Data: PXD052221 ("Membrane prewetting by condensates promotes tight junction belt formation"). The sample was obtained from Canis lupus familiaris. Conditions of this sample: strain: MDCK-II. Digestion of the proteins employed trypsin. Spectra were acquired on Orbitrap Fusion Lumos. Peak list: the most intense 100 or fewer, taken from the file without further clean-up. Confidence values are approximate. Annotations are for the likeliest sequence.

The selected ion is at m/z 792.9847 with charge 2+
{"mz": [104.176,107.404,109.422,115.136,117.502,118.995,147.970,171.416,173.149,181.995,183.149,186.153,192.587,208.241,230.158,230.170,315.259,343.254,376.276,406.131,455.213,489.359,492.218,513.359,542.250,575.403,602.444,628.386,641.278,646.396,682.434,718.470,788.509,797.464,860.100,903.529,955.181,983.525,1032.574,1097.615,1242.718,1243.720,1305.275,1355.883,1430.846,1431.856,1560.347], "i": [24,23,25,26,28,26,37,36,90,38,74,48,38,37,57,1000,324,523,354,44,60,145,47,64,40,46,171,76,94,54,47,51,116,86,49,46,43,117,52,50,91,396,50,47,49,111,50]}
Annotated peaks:
* 376.276 = y1+ +K[TMT6plex]
* 489.359 = y2+ +I
* 602.444 = y3+ +I
* 788.509 = y5+ +AD
* 903.529 = y6+ +D
* 1032.574 = y7+ +E
* 1242.718 = y9+ +PL
* 343.254 = b1+ +[TMT6plex]-L
* 682.434 = b4+ +PLE
* 797.464 = b5+ +D
* 983.525 = b7+ +AD
* 315.259 = a1+
* 455.213 = int. PLED
* 641.278 = int. PLEDAD
* 230.170 = cleaved tag
Best candidate: [TMT6plex]-LPLEDADIIK[TMT6plex] (0.99)
Monoisotopic mass: 1583.9540 Da | Precursor mass error: +0.5 ppm | Measured neutral mass: 1583.955 Da